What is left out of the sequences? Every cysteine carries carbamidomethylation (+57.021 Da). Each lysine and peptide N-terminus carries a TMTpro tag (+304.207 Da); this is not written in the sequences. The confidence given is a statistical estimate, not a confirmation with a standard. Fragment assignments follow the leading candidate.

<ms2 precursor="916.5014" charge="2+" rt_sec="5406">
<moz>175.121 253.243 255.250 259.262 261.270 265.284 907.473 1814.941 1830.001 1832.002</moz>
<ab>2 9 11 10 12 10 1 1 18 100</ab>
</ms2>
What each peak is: y1+ (175.121), p+ (1832.002)
Assignment: AVEGVCPQTQAVLR (60%)
Precursor neutral mass: 1830.988 Da

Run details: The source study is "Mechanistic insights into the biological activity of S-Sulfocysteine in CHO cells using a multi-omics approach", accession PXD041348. The sample under study is from Cricetulus griseus. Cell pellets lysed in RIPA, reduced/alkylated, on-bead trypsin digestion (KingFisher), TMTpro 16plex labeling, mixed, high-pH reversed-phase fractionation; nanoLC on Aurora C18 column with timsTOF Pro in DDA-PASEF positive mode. Proteins were subjected to digestion with trypsin. Acquired on timsTOF Pro.